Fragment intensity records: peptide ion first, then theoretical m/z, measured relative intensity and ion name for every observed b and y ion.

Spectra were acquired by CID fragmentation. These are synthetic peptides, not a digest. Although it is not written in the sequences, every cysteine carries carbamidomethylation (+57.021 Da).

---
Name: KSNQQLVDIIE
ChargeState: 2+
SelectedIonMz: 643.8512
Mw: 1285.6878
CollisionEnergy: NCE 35
MZ: [216.1343, 261.1445, 330.1772, 350.1928, 374.2286, 457.2405, 458.2358, 489.2555, 513.7825, 570.3246, 586.2944, 588.3239, 699.3784, 701.4080, 798.4468, 829.4666, 913.4738, 957.5251, 1026.5579, 1071.5681, 1139.6418, 1158.6001]
height: [1, 17, 1, 1, 3, 5, 4, 10, 49, 100, 6, 5, 6, 2, 24, 1, 12, 1, 51, 1, 11, 2]
annotation: ["b2", "y2", "b3", "b6++", "y3", "b8++", "b4", "y4", "b9++", "b10++", "b5", "y5", "b6", "y6", "b7", "y7", "b8", "y8", "b9", "y9", "b10", "y10"]

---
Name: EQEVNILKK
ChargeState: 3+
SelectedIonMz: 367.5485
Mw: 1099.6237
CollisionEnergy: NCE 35
MZ: [138.1075, 147.1128, 194.6496, 251.1916, 258.1085, 275.2078, 308.2130, 357.7473, 387.1510, 388.2918, 422.2686, 486.2195, 486.2979, 501.3759, 600.2624, 615.4188, 713.3464, 714.4872, 826.4305, 843.5298]
height: [1, 3, 3, 5, 4, 2, 87, 49, 1, 7, 100, 5, 5, 6, 1, 1, 1, 1, 1, 1]
annotation: ["y2++", "y1", "y3++", "y4++", "b2", "y2", "y5++", "y6++", "b3", "y3", "y7++", "b4", "y8++", "y4", "b5", "y5", "b6", "y6", "b7", "y7"]

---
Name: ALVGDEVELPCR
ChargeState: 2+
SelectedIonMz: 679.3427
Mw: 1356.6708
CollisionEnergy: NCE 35
MZ: [284.1969, 335.1496, 341.2183, 387.2024, 432.2024, 456.2453, 509.2371, 537.7479, 545.2864, 585.2878, 587.2820, 643.8241, 674.3290, 684.3563, 773.3975, 813.3989, 902.4400, 926.4829, 1017.4670, 1023.5357, 1074.4884, 1173.5569, 1183.5664]
height: [2, 1, 2, 1, 100, 3, 1, 1, 35, 9, 19, 4, 5, 1, 11, 31, 5, 72, 4, 1, 17, 3, 2]
annotation: ["b3", "y2", "b4", "y6++", "y3", "b5", "y8++", "y9++", "y4", "b6", "y10++", "y11++", "y5", "b7", "y6", "b8", "y7", "b9", "y8", "b10", "y9", "y10", "b11"]